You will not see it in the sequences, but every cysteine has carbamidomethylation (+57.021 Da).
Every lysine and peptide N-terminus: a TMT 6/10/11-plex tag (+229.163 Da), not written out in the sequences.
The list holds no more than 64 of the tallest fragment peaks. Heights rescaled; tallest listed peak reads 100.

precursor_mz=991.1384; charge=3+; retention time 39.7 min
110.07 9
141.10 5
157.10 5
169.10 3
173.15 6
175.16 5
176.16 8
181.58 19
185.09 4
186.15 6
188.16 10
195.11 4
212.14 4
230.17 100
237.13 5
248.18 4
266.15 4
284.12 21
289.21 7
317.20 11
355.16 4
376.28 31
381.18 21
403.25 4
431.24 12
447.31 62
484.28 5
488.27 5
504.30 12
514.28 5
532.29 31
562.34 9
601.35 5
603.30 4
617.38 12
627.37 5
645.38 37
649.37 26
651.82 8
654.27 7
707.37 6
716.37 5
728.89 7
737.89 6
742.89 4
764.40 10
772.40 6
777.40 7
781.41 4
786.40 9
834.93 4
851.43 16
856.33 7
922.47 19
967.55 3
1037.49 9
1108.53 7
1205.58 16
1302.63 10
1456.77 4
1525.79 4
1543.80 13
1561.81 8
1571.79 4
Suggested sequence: SNTLPRS[+79.9663]NTSSGASPPADASDSDAK
Confidence in the match: 75%
Close rivals: SNTLPRSNTS[+79.9663]SGASPPADASDSDAK - 10%; SNTLPRSNTSS[+79.9663]GASPPADASDSDAK - 5%
The fragments leave the site open.
Protein's organism: Plasmodium falciparum | Observed mass: 2970.393 Da
What each peak is (top candidate): 141.10 = int. PA-CO, 157.10 = int. SP-CO, 169.10 = int. PA, 185.09 = int. SP, 195.11 = int. PP, 230.17 = intact tag, 266.15 = int. PPA, 284.12 = int. PAD, 289.21 = a_1, 317.20 = b_1, 355.16 = int. PADA, 376.28 = y_1, 381.18 = int. PPAD, 403.25 = a_2, 431.24 = b_2, 447.31 = y_2, 484.28 = b_7-H3PO4²⁺, 504.30 = a_3, 514.28 = b_3-H2O, 532.29 = b_3, 562.34 = y_3, 603.30 = y_10²⁺, 617.38 = a_4, 627.37 = b_4-H2O, 645.38 = b_4, 649.37 = y_4, 651.82 = y_11²⁺, 707.37 = b_12-H3PO4²⁺, 742.89 = b_13-H3PO4²⁺, 764.40 = y_5, 786.40 = b_14-H3PO4²⁺, 834.93 = b_15-H3PO4²⁺, 851.43 = y_6, 922.47 = y_7, 967.55 = b_7-H3PO4, 1037.49 = y_8, 1108.53 = y_9, 1205.58 = y_10, 1302.63 = y_11, 1571.79 = b_14-H3PO4

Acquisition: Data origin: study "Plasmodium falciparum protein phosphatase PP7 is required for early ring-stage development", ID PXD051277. Sample source (organism): Plasmodium falciparum 3D7. Sample conditions: strain: 3D7 DiCre PP7-HA:loxP; material: schizonts (saponin-lysed parasite pellet); medium: RPMI 1640 with Albumax II in human erythrocytes; extract: SMOAC phosphopeptide enrichment, basic reversed-phase fractionation; tmt channels: vehicle (DMSO) vs rapamycin-induced PP7 disruption, 5 each; fraction: fraction 4. The peptides come from proteins digested with trypsin. The measurements used Orbitrap Eclipse as the mass spectrometer and HCD for fragmentation.